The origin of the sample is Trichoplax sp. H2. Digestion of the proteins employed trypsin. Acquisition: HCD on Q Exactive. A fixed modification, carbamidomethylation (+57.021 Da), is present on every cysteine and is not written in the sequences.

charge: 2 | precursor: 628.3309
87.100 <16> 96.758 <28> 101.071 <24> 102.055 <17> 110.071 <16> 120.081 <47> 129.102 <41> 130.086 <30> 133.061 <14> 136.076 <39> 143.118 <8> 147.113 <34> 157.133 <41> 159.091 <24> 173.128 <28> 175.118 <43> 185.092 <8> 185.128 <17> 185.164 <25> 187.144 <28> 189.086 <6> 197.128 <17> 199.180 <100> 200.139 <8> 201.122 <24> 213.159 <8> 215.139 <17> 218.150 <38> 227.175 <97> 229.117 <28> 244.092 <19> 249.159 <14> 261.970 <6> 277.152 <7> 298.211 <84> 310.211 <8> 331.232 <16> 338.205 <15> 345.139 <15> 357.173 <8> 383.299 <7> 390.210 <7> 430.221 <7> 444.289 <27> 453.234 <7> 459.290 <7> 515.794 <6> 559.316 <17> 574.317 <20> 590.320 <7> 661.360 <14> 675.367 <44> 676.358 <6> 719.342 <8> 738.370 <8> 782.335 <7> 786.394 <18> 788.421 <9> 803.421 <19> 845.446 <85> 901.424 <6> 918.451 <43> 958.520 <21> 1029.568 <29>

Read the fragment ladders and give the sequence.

Precursor at m/z 628.3309 and 2+, hence neutral mass 1254.647 Da.

The y series is read from the C-terminus and starts from water plus a proton (19.018):
y1 147.113: +128.095 = K
y2 218.150: +71.037 = A
y3 331.232: +113.082 = L/I
y4 459.290: +128.058 = Q
y5 574.317: +115.027 = D
y6 675.367: +101.050 = T
y7 803.421: +128.054 = Q
y8 918.451: +115.030 = D
From the last y ion to the whole peptide (MH+): 337.20 = a stretch that the mass alone does not identify

In the b series, reading runs from the N-terminus and begins at a proton (1.007):
b 338.205: +337.198 = a stretch that the mass alone does not identify
b 453.234: +115.029 = D

Partial sequence: [337.198 Da]DQTDQLAK. L = Leu or Ile.

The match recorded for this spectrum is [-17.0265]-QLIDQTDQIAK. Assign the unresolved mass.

337.198 = [-17.0265]-QLI (calculated 337.200)
Total: 1254.646 Da calculated, 1254.647 Da from the precursor.

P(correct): 99%
Labelled peaks:
mz,ion
101.071,Imm-Q
129.102,y_1-H2O+
130.086,y_1-NH3+
147.113,y_1+
197.128,a_2+
200.139,y_2-H2O+
201.122,y_2-NH3+
218.150,y_2+
310.211,a_3+
331.232,y_3+
338.205,b_3+
345.139,int(DQT)
357.173,int(IDQ)
453.234,b_4+
459.290,y_4+
574.317,y_5+
675.367,y_6+
786.394,y_7-NH3+
803.421,y_7+
901.424,y_8-NH3+
918.451,y_8+